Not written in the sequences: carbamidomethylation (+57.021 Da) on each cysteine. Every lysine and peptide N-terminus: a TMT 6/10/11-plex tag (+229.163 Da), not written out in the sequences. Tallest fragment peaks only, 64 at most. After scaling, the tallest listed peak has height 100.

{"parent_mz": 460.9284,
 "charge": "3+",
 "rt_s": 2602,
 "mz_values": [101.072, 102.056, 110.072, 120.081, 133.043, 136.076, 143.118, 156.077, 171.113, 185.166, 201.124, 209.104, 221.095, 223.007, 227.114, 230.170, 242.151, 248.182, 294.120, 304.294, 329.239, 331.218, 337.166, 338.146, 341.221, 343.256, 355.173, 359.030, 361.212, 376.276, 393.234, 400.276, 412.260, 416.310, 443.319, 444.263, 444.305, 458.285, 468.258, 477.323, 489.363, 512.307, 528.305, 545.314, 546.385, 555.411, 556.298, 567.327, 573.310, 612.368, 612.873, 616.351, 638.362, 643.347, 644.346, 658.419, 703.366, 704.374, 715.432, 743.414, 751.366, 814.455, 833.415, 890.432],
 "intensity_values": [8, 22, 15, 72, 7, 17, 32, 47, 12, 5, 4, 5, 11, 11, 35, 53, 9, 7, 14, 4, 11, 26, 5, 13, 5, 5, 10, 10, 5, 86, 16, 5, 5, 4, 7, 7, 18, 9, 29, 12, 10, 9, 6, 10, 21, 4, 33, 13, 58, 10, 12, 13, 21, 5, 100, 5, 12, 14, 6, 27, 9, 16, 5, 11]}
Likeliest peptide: VDEAVAVLQAH
P(correct): 0.99
Mods: only the fixed ones | Molecular formula: C58[13C]4H102N15[15N]O19 | Theoretical neutral mass: 1379.7612 Da | Share of listed intensity explained: 48% | Backbone bonds with an ion: 10 of 10 | Order taken from the database: none
Peak assignments:
101.072	immonium Q
102.056	immonium E
110.072	immonium H
156.077	y1
209.104	y2-H2O
227.114	y2
230.170	cleaved tag
242.151	int AVA
329.239	b1
338.146	y3-NH3
341.221	int VLQ
355.173	y3
444.263	b2
468.258	y4
545.314	a3
567.327	y5
573.310	b3
616.351	a4
638.362	y6
644.346	b4
743.414	b5
814.455	b6

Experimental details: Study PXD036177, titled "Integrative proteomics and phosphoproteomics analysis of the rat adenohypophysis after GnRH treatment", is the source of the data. The sample analysed here came from Rattus norvegicus. Experimental condition: material: adenohypophysis; multiplexed conditions: negative control and GnRH (gonadorelin) treated. The protease used was trypsin. Run on Q Exactive HF, fragmented with HCD.